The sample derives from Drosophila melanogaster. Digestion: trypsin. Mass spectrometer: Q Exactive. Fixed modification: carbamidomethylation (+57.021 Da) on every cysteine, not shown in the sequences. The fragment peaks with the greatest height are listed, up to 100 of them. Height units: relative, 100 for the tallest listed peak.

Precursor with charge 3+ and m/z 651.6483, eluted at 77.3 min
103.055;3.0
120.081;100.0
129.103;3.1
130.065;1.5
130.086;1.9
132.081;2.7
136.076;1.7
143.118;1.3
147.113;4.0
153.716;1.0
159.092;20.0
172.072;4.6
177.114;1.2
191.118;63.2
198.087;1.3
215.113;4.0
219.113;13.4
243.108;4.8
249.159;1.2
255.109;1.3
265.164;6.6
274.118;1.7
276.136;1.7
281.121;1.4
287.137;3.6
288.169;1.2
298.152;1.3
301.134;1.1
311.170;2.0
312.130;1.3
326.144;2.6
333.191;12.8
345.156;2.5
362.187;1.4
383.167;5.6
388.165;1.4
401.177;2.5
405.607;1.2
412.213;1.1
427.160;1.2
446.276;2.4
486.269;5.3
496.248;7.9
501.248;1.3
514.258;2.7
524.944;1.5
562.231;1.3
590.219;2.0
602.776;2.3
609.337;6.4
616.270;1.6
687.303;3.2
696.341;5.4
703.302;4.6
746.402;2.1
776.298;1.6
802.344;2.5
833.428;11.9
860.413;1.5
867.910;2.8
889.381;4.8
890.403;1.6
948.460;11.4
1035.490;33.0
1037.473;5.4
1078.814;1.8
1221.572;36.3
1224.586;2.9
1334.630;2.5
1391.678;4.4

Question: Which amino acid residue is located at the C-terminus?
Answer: Lysine, written K.

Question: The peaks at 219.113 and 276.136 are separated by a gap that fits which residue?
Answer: The residue mass of glycine (G) is 57.021, which matches the gap of 57.023.

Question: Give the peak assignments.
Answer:
immonium F 120.081
y1-H2O 129.103
y1-NH3 130.086
immonium Y 136.076
y1 147.113
immonium W 159.092
internal GGG 172.072
a2 191.118
b2 219.113
internal GGGA 243.108
internal WS 274.118
b3 276.136
internal GGAT 287.137
y2 333.191
internal SN[+0.9840]SH 427.160
y3 446.276
internal SHYI 501.248
y9-NH3^2+ 602.776
y4 609.337
y11^2+ 696.341
y5 746.402
y6 833.428
y16^2+ 867.910
y7 948.460
y8 1035.490
y9 1221.572
y10 1334.630
y11 1391.678

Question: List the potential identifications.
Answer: AFGGGATGIWSN[+0.9840]SHYIWK
Assignment confidence: very high, 99%

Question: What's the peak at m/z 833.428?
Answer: m/z 833.428 is y6: the last 6 residues (SHYIWK), charge 1+.